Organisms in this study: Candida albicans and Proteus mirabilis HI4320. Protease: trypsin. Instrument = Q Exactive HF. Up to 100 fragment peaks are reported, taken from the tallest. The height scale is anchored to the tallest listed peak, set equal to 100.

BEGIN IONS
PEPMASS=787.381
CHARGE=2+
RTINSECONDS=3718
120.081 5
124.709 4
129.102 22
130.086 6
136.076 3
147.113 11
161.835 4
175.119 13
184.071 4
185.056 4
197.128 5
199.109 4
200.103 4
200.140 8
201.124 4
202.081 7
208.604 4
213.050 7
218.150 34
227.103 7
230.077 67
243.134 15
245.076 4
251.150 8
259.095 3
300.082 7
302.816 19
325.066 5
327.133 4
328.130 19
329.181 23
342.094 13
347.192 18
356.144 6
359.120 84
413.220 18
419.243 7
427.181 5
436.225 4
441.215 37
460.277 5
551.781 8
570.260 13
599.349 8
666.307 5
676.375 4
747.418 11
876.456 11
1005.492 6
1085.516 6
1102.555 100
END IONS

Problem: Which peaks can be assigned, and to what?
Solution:
175.119 y1 +R
419.243 y3 +IM
676.375 y5 +KE
747.418 y6 +A
876.456 y7 +E
1102.555 y9 +PE
551.781 y9²⁺
230.077 b2 +ND
359.120 b3 +E
213.050 b2-NH3
342.094 b3-NH3
202.081 a2
199.109 int. PE-CO
200.140 int. AK
227.103 int. PE
243.134 int. EI
245.076 int. DE
329.181 int. EAK
356.144 int. PEE
427.181 int. PEEA

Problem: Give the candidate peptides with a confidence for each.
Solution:
* NDEIPEEAKEIMR: secure

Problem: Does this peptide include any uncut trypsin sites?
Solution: missed=1; after K9.